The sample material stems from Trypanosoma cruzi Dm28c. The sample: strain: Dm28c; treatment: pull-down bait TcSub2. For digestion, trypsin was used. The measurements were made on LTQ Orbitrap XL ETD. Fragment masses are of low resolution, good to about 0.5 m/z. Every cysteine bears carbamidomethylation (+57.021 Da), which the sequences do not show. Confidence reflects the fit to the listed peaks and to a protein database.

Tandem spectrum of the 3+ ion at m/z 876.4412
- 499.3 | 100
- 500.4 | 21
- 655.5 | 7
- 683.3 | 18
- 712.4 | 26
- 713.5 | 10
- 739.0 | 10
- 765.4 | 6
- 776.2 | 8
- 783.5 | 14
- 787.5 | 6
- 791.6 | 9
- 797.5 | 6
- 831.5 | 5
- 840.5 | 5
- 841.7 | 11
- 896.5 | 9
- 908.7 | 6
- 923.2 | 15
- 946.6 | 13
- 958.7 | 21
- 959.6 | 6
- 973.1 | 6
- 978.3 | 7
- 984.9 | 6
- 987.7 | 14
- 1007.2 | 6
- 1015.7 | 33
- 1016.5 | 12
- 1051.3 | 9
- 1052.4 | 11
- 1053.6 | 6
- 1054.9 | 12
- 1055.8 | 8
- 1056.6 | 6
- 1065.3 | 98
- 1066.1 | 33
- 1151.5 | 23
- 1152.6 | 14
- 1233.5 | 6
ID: AGAGGGAAGIGGVGVVGGGGGGGMYAGGVPINR
Confidence: 0.90
Chemical formula: C110H179N37O36S; Calculated monoisotopic mass: 2626.3034 Da; Error: -0.6 ppm; Matched intensity: 73%; Backbone bonds with an ion: 11 of 32; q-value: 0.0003; From protein: Peptidyl-prolyl cis-trans isomerase (TCDM_02310, V5DMY6); Residues: 213-245; Precursor neutral mass: 2626.302 Da; Order taken from the database: A1-I10, G14-V16, P30-R33
Peak labels:
- 499.3 | 100 "y4"
- 500.4 | 21 "y4 iso1"
- 655.5 | 7 "y6"
- 683.3 | 18 "b10"
- 712.4 | 26 "y7"
- 713.5 | 10 "y7 iso1"
- 739.0 | 10 "y17 2+"
- 765.4 | 6 "y8-H2O"
- 776.2 | 8 "b23 2+"
- 783.5 | 14 "y8"
- 787.5 | 6 "?"
- 791.6 | 9 "?"
- 797.5 | 6 "b12"
- 831.5 | 5 "?"
- 840.5 | 5 "?"
- 841.7 | 11 "b24 2+"
- 896.5 | 9 "b13"
- 908.7 | 6 "?"
- 923.2 | 15 "b25 2+"
- 946.6 | 13 "y9"
- 958.7 | 21 "b26 2+"
- 959.6 | 6 "?"
- 973.1 | 6 "y23 2+"
- 978.3 | 7 "?"
- 984.9 | 6 "?"
- 987.7 | 14 "?"
- 1007.2 | 6 "?"
- 1015.7 | 33 "b28 2+"
- 1016.5 | 12 "?"
- 1051.3 | 9 "?"
- 1052.4 | 11 "?"
- 1053.6 | 6 "?"
- 1054.9 | 12 "?"
- 1055.8 | 8 "?"
- 1056.6 | 6 "?"
- 1065.3 | 98 "b29 2+"
- 1066.1 | 33 "?"
- 1151.5 | 23 "b16"
- 1152.6 | 14 "b16 iso1"
- 1233.5 | 6 "?"